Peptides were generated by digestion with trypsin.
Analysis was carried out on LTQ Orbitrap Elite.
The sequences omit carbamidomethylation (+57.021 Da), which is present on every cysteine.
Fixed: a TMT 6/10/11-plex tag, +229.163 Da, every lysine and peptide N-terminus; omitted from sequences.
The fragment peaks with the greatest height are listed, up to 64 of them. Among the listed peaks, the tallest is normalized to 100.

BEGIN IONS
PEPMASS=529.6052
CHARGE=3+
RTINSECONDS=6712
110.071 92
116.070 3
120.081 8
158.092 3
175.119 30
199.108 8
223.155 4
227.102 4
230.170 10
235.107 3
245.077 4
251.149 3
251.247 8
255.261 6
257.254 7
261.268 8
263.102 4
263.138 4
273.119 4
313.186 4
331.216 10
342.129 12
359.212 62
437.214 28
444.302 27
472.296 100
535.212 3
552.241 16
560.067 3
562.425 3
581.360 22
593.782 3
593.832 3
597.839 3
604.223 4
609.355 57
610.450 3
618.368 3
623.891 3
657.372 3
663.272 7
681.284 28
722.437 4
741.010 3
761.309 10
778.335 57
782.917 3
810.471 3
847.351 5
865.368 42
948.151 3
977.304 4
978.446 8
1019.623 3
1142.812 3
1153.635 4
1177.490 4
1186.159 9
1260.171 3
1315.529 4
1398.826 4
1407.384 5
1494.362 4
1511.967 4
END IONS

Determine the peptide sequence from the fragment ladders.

With a charge of 3+, the precursor at m/z 529.6052 amounts to 1585.794 Da as a neutral molecule.

Series: y; read from: C-terminus; start: water plus a proton (19.018):
y1 175.119: +156.101 = R
y3 437.214: +262.095 = a gap consistent with D + F, or M + M
y4 552.241: +115.027 = D
y5 681.284: +129.043 = E
y6 778.335: +97.051 = P
y7 865.368: +87.033 = S
y8 978.446: +113.078 = L/I
From the final y ion to the whole peptide (MH+): 608.36 = an unresolved gap

b series, read from the N-terminus, starting from a proton (1.007):
b1 359.212: +358.205 = E with the terminal +229.16
b2 472.296: +113.084 = L/I
b3 609.355: +137.059 = H
b4 722.437: +113.082 = L/I

So far the sequence reads ELHLSPED(262.095 Da)R, with masses in place of the unread parts. L = Leu or Ile.

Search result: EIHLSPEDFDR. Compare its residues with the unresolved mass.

262.095 = FD (calculated 262.095)
Peptide mass: 1585.794 Da (calculated).

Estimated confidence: confident, 99%
Fragment assignments: imm(H) (110.071); imm(F) (120.081); y1-NH3 (158.092); y1 (175.119); int PE-CO (199.108); int IH-CO (223.155); int PE (227.102); intact tag (230.170); int DF-CO (235.107); int ED (245.077); int IH (251.149); int DF (263.102); y2-NH3 (273.119); a1 (331.216); int PED (342.129); b1 (359.212); y3 (437.214); a2 (444.302); b2 (472.296); y4-NH3 (535.212); y4 (552.241); a3 (581.360); int PEDFD (604.223); b3 (609.355); y5-H2O (663.272); y5 (681.284); b4 (722.437); y6-NH3 (761.309); y6 (778.335); y7-H2O (847.351); y7 (865.368); y8 (978.446)